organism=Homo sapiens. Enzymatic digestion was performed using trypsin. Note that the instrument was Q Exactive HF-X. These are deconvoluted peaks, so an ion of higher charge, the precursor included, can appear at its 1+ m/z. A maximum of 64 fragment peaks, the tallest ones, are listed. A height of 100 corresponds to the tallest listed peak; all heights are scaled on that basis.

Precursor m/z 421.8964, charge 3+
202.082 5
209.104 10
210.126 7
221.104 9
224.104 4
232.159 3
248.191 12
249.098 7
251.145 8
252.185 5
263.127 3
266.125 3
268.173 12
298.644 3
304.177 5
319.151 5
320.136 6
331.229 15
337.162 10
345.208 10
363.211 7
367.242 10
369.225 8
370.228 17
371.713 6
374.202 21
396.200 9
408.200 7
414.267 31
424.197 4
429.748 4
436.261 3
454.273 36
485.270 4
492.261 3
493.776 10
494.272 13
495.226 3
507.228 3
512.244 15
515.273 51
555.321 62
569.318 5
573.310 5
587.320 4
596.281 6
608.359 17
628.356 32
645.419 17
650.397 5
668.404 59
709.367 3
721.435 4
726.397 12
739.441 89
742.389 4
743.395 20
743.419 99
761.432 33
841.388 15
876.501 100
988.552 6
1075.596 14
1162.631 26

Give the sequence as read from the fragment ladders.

Precursor (3+) at m/z 421.8964: neutral mass 1262.667 Da.

The y series is read from the C-terminus and starts from water plus a proton (19.018):
y(n) 268.173: +249.155 = a stretch that the mass alone does not identify
y(n) 367.242: +99.069 = V
y(n) 454.273: +87.031 = S
y(n) 555.321: +101.048 = T
y(n) 668.404: +113.083 = L/I
y(n) 739.441: +71.037 = A
y(n) 876.501: +137.060 = H
y(n) 1075.596: +199.095 = maybe A + Q; order not shown
y(n) 1162.631: +87.035 = S
The gap from the last y ion to the whole peptide (MH+) is 101.04, which corresponds to T

For the b series, read from the N-terminus and start from a proton (1.007):
b(n) 596.281: +595.274 = a stretch that the mass alone does not identify
b(n) 709.367: +113.086 = L/I

Partial sequence: TS(199.095 Da)HALTSV(249.155 Da). I and L are not distinguished.

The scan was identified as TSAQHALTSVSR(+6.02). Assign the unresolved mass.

Gap 199.095 -> AQ (199.096)
Gap 249.155 -> SR(+6.02) (249.153)
Whole peptide: calculated 1262.667 Da, measured 1262.667.

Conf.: 0.99
Ion assignments:
| m/z | ion |
|---|---|
| 268.173 | y2 |
| 367.242 | y3 |
| 454.273 | y4 |
| 555.321 | y5 |
| 668.404 | y6 |
| 739.441 | y7 |
| 370.228 | y7^2+ |
| 876.501 | y8 |
| 1075.596 | y10 |
| 1162.631 | y11 |
| 263.127 | b5^2+ |
| 596.281 | b6 |
| 298.644 | b6^2+ |
| 709.367 | b7 |
| 251.145 | y2-NH3 |
| 436.261 | y4-H2O |
| 650.397 | y6-H2O |
| 721.435 | y7-H2O |
| 429.748 | y8-H2O^2+ |
| 493.776 | y9-H2O^2+ |
| 494.272 | y9-NH3^2+ |
| 573.310 | y11-NH3^2+ |
| 507.228 | b5-H2O |
| 209.104 | int. HA |
| 266.125 | int. QH |
| 337.162 | int. AQH |
| 408.200 | int. AQHA |
| 424.197 | int. SAQH |